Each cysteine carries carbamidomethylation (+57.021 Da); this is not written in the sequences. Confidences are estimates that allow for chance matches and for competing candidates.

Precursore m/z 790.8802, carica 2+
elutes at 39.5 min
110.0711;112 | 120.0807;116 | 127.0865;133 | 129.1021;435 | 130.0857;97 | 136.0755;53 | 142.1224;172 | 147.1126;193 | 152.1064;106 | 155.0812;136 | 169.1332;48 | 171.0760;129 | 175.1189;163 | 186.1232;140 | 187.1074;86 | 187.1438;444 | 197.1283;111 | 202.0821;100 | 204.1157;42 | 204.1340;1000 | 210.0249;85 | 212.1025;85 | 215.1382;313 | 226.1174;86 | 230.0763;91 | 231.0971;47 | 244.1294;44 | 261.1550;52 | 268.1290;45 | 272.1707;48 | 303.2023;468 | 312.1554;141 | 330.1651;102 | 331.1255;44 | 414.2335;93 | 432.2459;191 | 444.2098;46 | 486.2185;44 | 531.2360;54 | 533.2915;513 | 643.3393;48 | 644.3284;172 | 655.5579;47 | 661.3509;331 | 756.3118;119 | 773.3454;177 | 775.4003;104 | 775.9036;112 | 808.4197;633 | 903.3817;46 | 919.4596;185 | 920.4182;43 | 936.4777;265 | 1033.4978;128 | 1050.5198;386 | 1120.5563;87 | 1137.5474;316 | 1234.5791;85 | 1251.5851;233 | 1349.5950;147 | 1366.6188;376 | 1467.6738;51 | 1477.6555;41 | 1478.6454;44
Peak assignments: 147.11 = y1 +K | 204.13 = y2 +G | 303.20 = y3 +V | 432.25 = y4 +E | 533.29 = y5 +T | 661.35 = y6 +Q | 808.42 = y7 +F | 936.48 = y8 +Q | 1050.52 = y9 +N | 1137.55 = y10 +S | 1251.59 = y11 +N | 1366.62 = y12 +N(deam) | 1467.67 = y13 +T | 215.14 = b2 +LT | 330.17 = b3 +N(deam) | 444.21 = b4 +N | 531.24 = b5 +S | 773.35 = b7 +NQ | 920.42 = b8 +F | 129.10 = y1-H2O | 130.09 = y1-NH3 | 186.12 = y2-H2O | 187.11 = y2-NH3 | 414.23 = y4-H2O | 643.34 = y6-H2O | 644.33 = y6-NH3 | 919.46 = y8-NH3 | 1033.50 = y9-NH3 | 1234.58 = y11-NH3 | 1349.60 = y12-NH3 | 197.13 = b2-H2O | 312.16 = b3-H2O | 756.31 = b7-NH3 | 903.38 = b8-NH3 | 187.14 = a2 | 202.08 = internal NS | 230.08 = internal N(deam)N | 231.10 = internal TE | 331.13 = internal TN(deam)N | 120.08 = immonium F
Top candidate: LTN(deam)NSNQFQTEVGK
Match probability: 0.99
Lower-ranked matches: nothing close
Modified residues: deamidation on N3 | Molecular formula: C66H105N19O26 | Theoretical neutral mass: 1579.7478 Da | Error: -1.2 ppm | Share of listed intensity explained: 81% | From protein: Integrin beta-2 (ITGB2, P05107) | Protein's organism: Homo sapiens | Residues the ladder does not order: none

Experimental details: The material is from Homo sapiens. Sample details: material: lung tissue; clinical group: lung adenocarcinoma tumor; method: nanoLC-MS/MS, Q Exactive Plus, data-dependent, label-free. Digestion of the proteins employed trypsin. Fragmentation by HCD.